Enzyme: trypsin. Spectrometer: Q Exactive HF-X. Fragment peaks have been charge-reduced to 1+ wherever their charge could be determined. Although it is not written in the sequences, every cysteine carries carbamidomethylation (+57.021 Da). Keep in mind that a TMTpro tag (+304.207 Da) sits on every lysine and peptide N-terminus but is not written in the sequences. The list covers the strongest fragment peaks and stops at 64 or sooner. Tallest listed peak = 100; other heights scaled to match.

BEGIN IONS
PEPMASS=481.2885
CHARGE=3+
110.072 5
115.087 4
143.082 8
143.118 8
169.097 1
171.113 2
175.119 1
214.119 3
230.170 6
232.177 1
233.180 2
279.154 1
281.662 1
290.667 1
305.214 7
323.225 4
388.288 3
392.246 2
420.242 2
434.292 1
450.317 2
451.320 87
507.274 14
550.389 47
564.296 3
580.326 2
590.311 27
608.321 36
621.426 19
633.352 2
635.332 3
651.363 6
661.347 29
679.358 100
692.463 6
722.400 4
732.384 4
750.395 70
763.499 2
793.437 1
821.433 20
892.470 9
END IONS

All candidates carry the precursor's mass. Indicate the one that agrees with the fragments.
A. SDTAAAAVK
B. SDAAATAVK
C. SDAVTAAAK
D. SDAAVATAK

The answer is A, SDTAAAAVK. The b and y ions that match come to 12 for A, 7 for B, 3 for C and 3 for D.

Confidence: very high
Peaks accounted for:
451.320 y_1
550.389 y_2
621.426 y_3
692.463 y_4
763.499 y_5
392.246 b_1
507.274 b_2
608.321 b_3
679.358 b_4
750.395 b_5
821.433 b_6
892.470 b_7
434.292 y_1-NH3
590.311 b_3-H2O
661.347 b_4-H2O
732.384 b_5-H2O
580.326 a_3
651.363 a_4
722.400 a_5
793.437 a_6
115.087 internal AA-CO
143.082 internal AA
143.118 internal AV-CO
171.113 internal AV
214.119 internal AAA
305.214 tag ion